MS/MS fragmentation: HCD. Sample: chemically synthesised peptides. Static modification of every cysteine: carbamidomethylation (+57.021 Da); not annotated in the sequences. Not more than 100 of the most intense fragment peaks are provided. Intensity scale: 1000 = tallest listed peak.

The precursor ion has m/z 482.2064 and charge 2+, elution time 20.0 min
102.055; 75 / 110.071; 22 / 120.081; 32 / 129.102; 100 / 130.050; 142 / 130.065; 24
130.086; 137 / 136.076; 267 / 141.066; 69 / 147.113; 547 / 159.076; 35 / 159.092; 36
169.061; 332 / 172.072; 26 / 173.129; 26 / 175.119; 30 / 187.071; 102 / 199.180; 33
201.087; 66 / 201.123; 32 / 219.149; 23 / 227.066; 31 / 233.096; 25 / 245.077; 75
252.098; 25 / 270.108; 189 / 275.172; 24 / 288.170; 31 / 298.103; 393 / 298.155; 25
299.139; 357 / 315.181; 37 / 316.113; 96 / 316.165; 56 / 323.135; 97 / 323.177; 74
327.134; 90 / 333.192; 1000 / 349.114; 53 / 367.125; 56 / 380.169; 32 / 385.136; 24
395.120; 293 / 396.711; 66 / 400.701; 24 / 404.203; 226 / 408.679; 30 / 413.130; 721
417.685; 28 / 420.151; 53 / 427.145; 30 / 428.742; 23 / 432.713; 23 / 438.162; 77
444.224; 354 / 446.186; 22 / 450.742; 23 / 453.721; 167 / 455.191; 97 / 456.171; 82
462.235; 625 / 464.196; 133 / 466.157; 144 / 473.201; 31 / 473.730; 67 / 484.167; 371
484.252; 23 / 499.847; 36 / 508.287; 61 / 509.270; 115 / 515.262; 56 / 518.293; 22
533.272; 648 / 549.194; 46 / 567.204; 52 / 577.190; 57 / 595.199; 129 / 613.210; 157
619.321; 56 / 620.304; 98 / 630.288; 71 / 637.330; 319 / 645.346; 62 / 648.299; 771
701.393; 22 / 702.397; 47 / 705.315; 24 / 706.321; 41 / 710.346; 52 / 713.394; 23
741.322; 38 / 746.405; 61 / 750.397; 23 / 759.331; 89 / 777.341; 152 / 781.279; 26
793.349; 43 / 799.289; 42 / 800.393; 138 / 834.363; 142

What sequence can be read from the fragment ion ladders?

The precursor appears at m/z 482.2064 with charge 2+; its neutral mass is 962.398 Da.

y series, C-terminal end first, starting from the mass of water plus a proton (19.018):
y1 147.113: +128.095 = K
y2 333.192: +186.079 = W
y3 462.235: +129.043 = E
y4 533.272: +71.037 = A
y5 648.299: +115.027 = D
y6 777.341: +129.042 = E
y7 834.363: +57.022 = G
Step from the final y ion to the whole peptide (MH+): 129.04 = E

Series: b; read from: N-terminus; start: a proton (1.007):
b? 187.071: +186.064 = tentatively W, or A + D, or E + G, order unknown
b? 316.113: +129.042 = E

Matched to EGEDAEWK, 962.398 Da calc.

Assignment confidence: very strong, 99%
Fragment matches:
147.113  y1+
333.192  y2+
462.235  y3+
533.272  y4+
648.299  y5+
777.341  y6+
834.363  y7+
417.685  y7++
187.071  b2+
316.113  b3+
129.102  y1-H2O+
130.086  y1-NH3+
315.181  y2-H2O+
316.165  y2-NH3+
444.224  y3-H2O+
515.262  y4-H2O+
630.288  y5-H2O+
759.331  y6-H2O+
380.169  y6-H2O++
408.679  y7-H2O++
169.061  b2-H2O+
298.103  b3-H2O+
413.130  b4-H2O+
484.167  b5-H2O+
613.210  b6-H2O+
799.289  b7-H2O+
102.055  a1+
159.076  a2+
473.201  precursor-H2O++
201.087  internal AE
227.066  internal ED-H2O
245.077  internal ED
159.092  imm. W